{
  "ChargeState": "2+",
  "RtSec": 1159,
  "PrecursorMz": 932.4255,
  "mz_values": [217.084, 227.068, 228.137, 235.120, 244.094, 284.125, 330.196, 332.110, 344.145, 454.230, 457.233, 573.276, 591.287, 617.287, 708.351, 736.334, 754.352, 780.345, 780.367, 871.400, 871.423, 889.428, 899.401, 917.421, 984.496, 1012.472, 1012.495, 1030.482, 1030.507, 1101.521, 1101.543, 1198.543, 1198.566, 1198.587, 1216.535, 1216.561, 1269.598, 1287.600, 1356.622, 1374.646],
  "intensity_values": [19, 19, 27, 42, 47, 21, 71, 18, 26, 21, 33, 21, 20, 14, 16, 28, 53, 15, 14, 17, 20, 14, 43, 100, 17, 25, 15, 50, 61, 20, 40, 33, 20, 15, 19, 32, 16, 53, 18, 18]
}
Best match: HPINEYYIADASEDQV
Est. probability: 0.99
Mods: none
Molecular formula: C82H118N20O30
Mass error: +2.2 ppm
Cleavages seen: 9 of 15
Neutral mass: 1862.836 Da
Assigned peaks: 217.084 internal-SE; 228.137 y2-H2O; 235.120 b2; 244.094 internal-NE; 330.196 b3-H2O; 332.110 internal-SED; 344.145 y3-NH3; 454.230 internal-PINE; 573.276 b5-H2O; 591.287 b5; 736.334 b6-H2O; 754.352 b6; 889.428 a7; 899.401 b7-H2O; 917.421 b7; 1012.495 b8-H2O; 1030.507 b8; 1101.543 b9; 1198.543 b10-H2O; 1216.561 b10; 1269.598 b11-H2O; 1287.600 b11; 1356.622 b12-H2O; 1374.646 b12

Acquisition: Material from Homo sapiens was analysed. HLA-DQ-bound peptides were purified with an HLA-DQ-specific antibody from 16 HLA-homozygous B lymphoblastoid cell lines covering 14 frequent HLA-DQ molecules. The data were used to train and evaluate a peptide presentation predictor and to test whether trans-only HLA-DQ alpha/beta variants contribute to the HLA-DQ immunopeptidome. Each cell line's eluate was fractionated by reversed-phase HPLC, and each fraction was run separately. The sample: run type: fraction series; strain: IHW09084; material: HLA-homozygous B lymphoblastoid cells; medium: RPMI with 15% fetal bovine serum and sodium pyruvate; extract: HLA-DQ-bound peptides (SPVL3 antibody affinity eluate); fraction: RP-HPLC fraction 21. These are peptides measured without any protease digest. Data were collected on TripleTOF 5600.